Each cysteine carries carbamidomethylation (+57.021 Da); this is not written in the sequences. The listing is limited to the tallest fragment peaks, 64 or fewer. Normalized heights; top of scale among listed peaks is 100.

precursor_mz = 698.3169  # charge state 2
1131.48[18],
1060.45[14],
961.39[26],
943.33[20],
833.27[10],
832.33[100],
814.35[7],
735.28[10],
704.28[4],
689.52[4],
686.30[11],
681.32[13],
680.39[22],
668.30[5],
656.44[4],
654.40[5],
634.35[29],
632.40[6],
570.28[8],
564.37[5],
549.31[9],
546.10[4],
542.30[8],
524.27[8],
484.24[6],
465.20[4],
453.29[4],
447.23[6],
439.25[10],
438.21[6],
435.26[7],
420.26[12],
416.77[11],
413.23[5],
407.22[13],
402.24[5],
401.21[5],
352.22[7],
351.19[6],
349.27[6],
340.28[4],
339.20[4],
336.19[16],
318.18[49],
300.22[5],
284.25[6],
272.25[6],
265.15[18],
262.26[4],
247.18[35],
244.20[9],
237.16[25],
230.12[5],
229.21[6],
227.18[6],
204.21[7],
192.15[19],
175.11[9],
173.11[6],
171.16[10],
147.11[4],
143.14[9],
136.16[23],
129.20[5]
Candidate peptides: {"YTAVEPGEEASDK": "very high"}
Modifications: none
Mass error: -0.6 ppm
Share of listed intensity explained: 57%
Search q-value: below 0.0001
Observed mass: 1394.619 Da
What each peak is:
m/z 147.11: y_1
m/z 262.26: y_2
m/z 349.27: y_3
m/z 420.26: y_4
m/z 549.31: y_5
m/z 735.28: y_7
m/z 832.33: y_8
m/z 416.77: y_8 2+
m/z 961.39: y_9
m/z 1060.45: y_10
m/z 1131.48: y_11
m/z 265.15: b_2
m/z 336.19: b_3
m/z 435.26: b_4
m/z 564.37: b_5
m/z 244.20: y_2-H2O
m/z 814.35: y_8-H2O
m/z 943.33: y_9-H2O
m/z 247.18: b_2-H2O
m/z 318.18: b_3-H2O
m/z 237.16: a_2
m/z 407.22: a_4
m/z 833.27: y_8 13C

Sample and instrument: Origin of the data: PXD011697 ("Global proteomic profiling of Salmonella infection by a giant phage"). In terms of species, the sample is from Salmonella phage SPN3US. Sample details: material: cells; medium: M9CA medium with glucose. Protein cleavage by trypsin. For these measurements the instrument was Orbitrap Fusion Lumos. Expect fragment mass errors of up to 0.5 m/z.